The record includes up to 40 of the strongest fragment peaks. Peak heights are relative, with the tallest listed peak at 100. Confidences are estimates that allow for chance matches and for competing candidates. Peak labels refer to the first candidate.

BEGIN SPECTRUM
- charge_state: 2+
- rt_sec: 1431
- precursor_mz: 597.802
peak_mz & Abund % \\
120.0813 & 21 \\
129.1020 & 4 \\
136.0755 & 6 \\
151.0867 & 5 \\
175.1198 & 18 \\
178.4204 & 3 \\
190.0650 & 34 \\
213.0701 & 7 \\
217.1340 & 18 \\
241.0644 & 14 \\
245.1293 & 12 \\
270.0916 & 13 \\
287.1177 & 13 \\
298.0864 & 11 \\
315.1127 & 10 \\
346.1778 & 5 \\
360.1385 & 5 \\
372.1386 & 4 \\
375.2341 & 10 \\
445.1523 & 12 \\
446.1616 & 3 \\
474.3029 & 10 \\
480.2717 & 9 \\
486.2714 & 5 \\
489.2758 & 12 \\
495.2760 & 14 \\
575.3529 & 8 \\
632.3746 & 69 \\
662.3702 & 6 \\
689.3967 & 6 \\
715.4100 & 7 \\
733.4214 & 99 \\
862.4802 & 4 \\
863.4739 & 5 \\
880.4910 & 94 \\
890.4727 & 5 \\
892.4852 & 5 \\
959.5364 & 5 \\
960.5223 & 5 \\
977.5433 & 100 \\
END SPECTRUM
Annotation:
ion	m/z
immonium F	120.0813
y1	175.1198
a1	190.0650
int. PF-CO	217.1340
int. PF	245.1293
a2	287.1177
b2	315.1127
int. PFT	346.1778
y3	375.2341
y4	474.3029
y9-H2O^2	480.2717
y9^2	489.2758
y5	575.3529
y6	632.3746
y7-H2O	715.4100
y7	733.4214
y8-H2O	862.4802
y8	880.4910
y9-H2O	959.5364
y9-NH3	960.5223
y9	977.5433
Candidates, best first:
  (+57.02)-C(+57.02)PFTGTVSIR	90%
Formula: C51H83N15O16S | Theoretical neutral mass: 1193.5863 Da | Matched intensity: 81% | Bond coverage: 8 of 9 | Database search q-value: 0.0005

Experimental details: Species: Arabidopsis thaliana. The study profiles proteins interacting with the receptor kinase FERONIA in Arabidopsis using pupylation-based proximity tagging (PUP-IT) with FLAG-PupE enrichment. Protoplasts transiently expressing FER-PafA (or PafA alone) and seedlings or flowers of an estradiol-inducible PUP-IT FER transgenic line (estradiol versus DMSO) were analysed in triplicate. Anti-FLAG immunoprecipitation of pupylated proteins, SDS-PAGE, in-gel trypsin digestion, C18 tip cleanup; Easy-nLC 1200 C18 42-min gradient, Orbitrap Fusion Lumos DDA, label-free quantification in Proteome Discoverer 2.2. Conditions of this sample: strain: Col-0; extract: anti-FLAG immunoprecipitation of pupylated proteins. Digestion protease: trypsin. Fragment spectra were generated by HCD and measured on Orbitrap Fusion Lumos.